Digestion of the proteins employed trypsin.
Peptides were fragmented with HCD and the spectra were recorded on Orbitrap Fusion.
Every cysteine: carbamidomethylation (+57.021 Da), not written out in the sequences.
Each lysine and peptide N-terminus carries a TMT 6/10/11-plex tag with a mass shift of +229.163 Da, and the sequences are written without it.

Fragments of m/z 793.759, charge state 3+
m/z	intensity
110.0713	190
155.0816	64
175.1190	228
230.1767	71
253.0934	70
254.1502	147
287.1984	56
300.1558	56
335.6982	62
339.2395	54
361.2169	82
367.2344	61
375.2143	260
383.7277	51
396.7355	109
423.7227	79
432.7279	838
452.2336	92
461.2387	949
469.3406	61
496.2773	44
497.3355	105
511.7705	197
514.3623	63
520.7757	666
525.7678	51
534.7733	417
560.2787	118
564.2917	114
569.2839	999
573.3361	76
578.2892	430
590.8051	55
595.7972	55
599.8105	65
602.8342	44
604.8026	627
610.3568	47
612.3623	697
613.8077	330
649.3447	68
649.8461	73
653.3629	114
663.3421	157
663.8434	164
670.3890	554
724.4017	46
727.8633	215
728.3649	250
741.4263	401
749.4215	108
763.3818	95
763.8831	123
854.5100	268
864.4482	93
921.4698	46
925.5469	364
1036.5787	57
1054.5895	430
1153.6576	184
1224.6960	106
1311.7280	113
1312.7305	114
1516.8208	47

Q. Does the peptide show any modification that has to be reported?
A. The answer is no.

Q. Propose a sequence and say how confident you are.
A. GPLDHDGFSAVEAIAPGVIER 99%

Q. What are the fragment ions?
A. 175.1190 [y1]; 573.3361 [y5]; 670.3890 [y6]; 335.6982 [y6^2]; 741.4263 [y7]; 854.5100 [y8]; 925.5469 [y9]; 1054.5895 [y10]; 1153.6576 [y11]; 1224.6960 [y12]; 1311.7280 [y13]; 287.1984 [b1]; 497.3355 [b3]; 612.3623 [b4]; 749.4215 [b5]; 375.2143 [b5^2]; 864.4482 [b6]; 432.7279 [b6^2]; 921.4698 [b7]; 461.2387 [b7^2]; 534.7733 [b8^2]; 578.2892 [b9^2]; 613.8077 [b10^2]; 663.3421 [b11^2]; 727.8633 [b12^2]; 763.3818 [b13^2]; 653.3629 [y6-NH3]; 724.4017 [y7-NH3]; 1036.5787 [y10-H2O]; 423.7227 [b6-H2O^2]; 452.2336 [b7-H2O^2]; 525.7678 [b8-H2O^2]; 569.2839 [b9-H2O^2]; 604.8026 [b10-H2O^2]; 469.3406 [a3]; 155.0816 [internal PG]; 253.0934 [internal DH]; 254.1502 [internal PGV]; 300.1558 [internal AVE]; 367.2344 [internal PGVI]; 496.2773 [internal PGVIE]; 110.0713 [imm. H]; 663.8434 [b11^2 isotope]; 728.3649 [b12^2 isotope]; 763.8831 [b13^2 isotope]; 1312.7305 [y13 isotope]